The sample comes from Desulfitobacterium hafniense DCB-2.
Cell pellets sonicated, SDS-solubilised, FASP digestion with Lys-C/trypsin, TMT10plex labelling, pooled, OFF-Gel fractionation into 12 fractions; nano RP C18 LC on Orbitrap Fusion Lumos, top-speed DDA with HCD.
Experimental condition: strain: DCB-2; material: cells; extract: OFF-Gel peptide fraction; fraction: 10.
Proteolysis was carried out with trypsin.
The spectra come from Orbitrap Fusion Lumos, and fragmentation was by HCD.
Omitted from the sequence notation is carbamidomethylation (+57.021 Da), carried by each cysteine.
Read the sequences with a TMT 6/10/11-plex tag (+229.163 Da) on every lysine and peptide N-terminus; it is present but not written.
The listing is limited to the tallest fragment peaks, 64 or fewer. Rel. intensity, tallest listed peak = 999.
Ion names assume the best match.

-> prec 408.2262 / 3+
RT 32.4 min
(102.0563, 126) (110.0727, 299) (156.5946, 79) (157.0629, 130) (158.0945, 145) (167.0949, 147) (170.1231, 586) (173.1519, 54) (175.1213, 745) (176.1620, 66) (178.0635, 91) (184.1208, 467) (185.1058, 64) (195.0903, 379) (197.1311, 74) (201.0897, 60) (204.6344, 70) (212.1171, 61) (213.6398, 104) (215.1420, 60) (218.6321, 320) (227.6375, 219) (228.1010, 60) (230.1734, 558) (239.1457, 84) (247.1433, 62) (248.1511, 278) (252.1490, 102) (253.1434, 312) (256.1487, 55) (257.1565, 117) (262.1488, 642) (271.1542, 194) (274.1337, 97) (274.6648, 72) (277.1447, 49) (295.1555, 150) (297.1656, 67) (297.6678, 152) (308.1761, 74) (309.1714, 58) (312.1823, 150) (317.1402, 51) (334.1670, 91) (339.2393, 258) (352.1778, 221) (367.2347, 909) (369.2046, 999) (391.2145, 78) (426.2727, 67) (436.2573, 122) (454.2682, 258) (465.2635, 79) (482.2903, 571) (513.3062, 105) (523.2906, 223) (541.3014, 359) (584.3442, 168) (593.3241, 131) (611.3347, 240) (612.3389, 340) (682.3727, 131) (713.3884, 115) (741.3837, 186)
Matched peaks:
102.0563,immonium E
110.0727,immonium H
156.5946,y2²⁺
158.0945,y1-NH3
167.0949,GH-CO internal
175.1213,y1
184.1208,b1²⁺
185.1058,y3²⁺
195.0903,GH internal
201.0897,AE internal
218.6321,b2-H2O²⁺
227.6375,b2²⁺
230.1734,tag ion
262.1488,b3-H2O²⁺
271.1542,b3²⁺
295.1555,y2-NH3
297.1656,y5-H2O²⁺
297.6678,b4-H2O²⁺
308.1761,IGH internal
312.1823,y2
339.2393,a1
352.1778,y3-NH3
367.2347,b1
369.2046,y3
426.2727,a2
436.2573,b2-H2O
454.2682,b2
465.2635,y4-NH3
482.2903,y4
513.3062,a3
523.2906,b3-H2O
541.3014,b3
584.3442,a4
593.3241,y5-H2O
611.3347,y5
612.3389,b4
682.3727,y6
713.3884,a5
741.3837,b5
Ranked matches:
1. HSSAEIGHR	99%
PTMs: only the fixed ones
Monoisotopic mass: 1221.6417 Da
Bonds covered: 8 of 8
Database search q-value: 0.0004
Protein's organism: Desulfitobacterium hafniense
Specificity: one end was not made by the enzyme
Residues whose order the peaks leave open: none